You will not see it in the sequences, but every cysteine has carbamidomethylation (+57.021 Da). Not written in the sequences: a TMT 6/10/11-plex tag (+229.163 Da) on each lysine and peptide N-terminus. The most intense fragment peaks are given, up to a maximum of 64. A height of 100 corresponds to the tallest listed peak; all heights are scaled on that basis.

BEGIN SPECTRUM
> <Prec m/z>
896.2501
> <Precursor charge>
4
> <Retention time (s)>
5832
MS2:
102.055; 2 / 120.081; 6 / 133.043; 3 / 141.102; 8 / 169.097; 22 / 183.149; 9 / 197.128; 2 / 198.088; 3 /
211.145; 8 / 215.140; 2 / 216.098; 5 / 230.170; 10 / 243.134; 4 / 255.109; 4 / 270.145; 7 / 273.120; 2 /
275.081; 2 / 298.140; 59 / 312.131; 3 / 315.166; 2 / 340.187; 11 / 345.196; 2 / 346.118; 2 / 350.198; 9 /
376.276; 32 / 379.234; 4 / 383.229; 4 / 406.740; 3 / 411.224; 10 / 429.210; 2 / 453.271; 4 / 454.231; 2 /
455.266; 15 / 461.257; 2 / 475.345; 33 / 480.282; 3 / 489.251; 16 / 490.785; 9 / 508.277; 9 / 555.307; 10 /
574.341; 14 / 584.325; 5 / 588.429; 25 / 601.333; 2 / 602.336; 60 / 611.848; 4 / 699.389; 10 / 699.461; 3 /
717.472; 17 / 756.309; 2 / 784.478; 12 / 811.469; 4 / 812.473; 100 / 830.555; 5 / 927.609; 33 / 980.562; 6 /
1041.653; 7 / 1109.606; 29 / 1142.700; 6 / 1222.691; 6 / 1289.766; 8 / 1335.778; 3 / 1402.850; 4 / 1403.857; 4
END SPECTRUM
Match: DGSIPLPAEILAGGCAGGSQVIFTNPLEIVK
Posterior probability: 99%
Chemical formula: C155[13C]8H267N37[15N]2O48S | Calculated monoisotopic mass: 3580.9581 Da | Mass error: +3.7 ppm | Intensity explained: 89% | Cleavages seen: 19 of 30 | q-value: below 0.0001 | Precursor neutral mass: 3580.971 Da
Annotated peaks: 812.473 [b6], 602.336 [b4], 298.140 [int PAE], 927.609 [y6], 475.345 [y2], 376.276 [y1], 1109.606 [b9], 588.429 [y3], 169.097 [int PA], 717.472 [y4], 489.251 [b3], 574.341 [a4], 784.478 [a6], 340.187 [int PLE], 699.389 [b5], 230.170 [cleaved tag], 411.224 [int LPAE], 183.149 [int IP-CO], 508.277 [int PLPAE], 1289.766 [y9], 141.102 [int PA-CO], 211.145 [int IP], 1041.653 [y7], 1142.700 [y8], 980.562 [b8], 120.081 [immonium F], 1222.691 [b10], 216.098 [int SQ], 830.555 [y5], 584.325 [b4-H2O], 255.109 [int GSQ-H2O], 1403.857 [y10 isotope], 1402.850 [y10], 243.134 [int EI], 453.271 [int PLEI], 379.234 [int PLPA], 699.461 [y4-H2O], 133.043 [immonium C(cam)], 198.088 [int SQ-H2O], 1335.778 [b11], 346.118 [int AGGC], 273.120 [int GSQ], 461.257 [a3], 315.166 [int SQV], 454.231 [int NPLE], 275.081 [int GGC], 215.140 [int EI-CO], 345.196 [b1], 102.055 [immonium E]

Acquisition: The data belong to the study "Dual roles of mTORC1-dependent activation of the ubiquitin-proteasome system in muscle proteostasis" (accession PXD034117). The sample was sourced from Mus musculus. Proteomics of mouse muscle with chronic mTORC1 stimulation through muscle-specific Tsc1 deletion, with or without PKB/Akt stimulation, compared with controls. The study tests how mTORC1 drives ubiquitin-proteasome system stimulation and muscle atrophy. Sample conditions: material: skeletal muscle. Cleaved with trypsin. Recorded on Q Exactive HF.